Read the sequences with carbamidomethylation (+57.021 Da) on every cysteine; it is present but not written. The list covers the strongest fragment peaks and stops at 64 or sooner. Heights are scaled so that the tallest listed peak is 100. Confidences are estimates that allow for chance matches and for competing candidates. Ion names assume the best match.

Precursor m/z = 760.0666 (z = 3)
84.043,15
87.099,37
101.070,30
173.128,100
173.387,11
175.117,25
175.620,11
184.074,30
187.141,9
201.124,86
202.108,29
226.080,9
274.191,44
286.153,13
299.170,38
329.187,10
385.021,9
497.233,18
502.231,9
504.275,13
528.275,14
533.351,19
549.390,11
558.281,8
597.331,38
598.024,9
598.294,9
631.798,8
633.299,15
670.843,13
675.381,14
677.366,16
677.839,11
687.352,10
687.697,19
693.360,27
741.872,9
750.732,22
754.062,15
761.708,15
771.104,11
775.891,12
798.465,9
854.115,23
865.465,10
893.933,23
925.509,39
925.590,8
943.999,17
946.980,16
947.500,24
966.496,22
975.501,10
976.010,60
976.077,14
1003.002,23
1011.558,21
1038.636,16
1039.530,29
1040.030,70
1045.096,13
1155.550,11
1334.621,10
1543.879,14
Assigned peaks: 175.117 y1 +R | 274.191 y2 +V | 597.331 y5 +PPE | 299.170 y5++ | 925.509 y8 +QSL | 865.465 y15++ | 946.980 y16++ +Y | 975.501 y17++ +G | 1039.530 y18++ +Q | 693.360 y18+++ | 201.124 b2 +TV | 329.187 b3 +Q | 966.496 y17-H2O++ | 173.128 a2 | 754.062 precursor-H2O+++ | 84.043 imm E-H2O | 101.070 imm Q | 1040.030 y18++ M+1
Top candidate: TVQGYLIQILADQSLPPEVR with a potassium ion in place of a proton (+37.956 Da); the site is not settled [0.40]

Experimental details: Digested with trypsin. MS2 fragmentation method: CID.